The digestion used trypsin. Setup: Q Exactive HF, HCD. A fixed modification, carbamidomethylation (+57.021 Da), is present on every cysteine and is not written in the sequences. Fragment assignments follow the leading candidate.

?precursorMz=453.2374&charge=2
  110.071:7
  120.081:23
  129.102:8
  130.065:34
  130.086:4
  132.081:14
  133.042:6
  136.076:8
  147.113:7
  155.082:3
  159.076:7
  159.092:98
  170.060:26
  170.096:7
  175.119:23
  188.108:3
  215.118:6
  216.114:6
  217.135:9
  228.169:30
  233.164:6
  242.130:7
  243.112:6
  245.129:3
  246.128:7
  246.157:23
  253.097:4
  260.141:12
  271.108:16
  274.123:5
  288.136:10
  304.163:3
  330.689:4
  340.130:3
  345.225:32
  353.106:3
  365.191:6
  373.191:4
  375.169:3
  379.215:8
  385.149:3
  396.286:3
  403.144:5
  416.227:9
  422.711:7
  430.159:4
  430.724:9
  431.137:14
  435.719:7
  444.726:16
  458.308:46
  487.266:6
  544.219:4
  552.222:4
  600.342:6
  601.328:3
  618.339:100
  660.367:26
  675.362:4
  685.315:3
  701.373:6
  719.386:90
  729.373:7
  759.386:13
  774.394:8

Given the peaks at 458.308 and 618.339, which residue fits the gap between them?
Peak-to-peak difference 160.031; matches cysteine (C) with carbamidomethylation, residue mass 160.031.

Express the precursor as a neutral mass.
Computed: 904.460 Da. Method: (m/z − 1.00728) × 2.

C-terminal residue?
Arginine, written R.

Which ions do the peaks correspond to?
175.119 [y1] | 246.157 [y2] | 345.225 [y3] | 458.308 [y4] | 618.339 [y5] | 719.386 [y6] | 288.136 [b2] | 701.373 [y6-H2O] | 430.159 [b3-H2O] | 260.141 [a2] | 444.726 [prec-NH3(2+)] | 246.128 [internal CL-CO] | 274.123 [internal CL] | 373.191 [internal CLV] | 375.169 [internal TCL] | 133.042 [C(cam) immonium] | 159.092 [W immonium]

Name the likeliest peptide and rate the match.
WTCLVAR, probability 99%

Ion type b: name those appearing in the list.
b2.

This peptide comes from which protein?
Dipeptidyl peptidase 4 (DPP4, A0A3Q2I3I7), residues 353 to 359.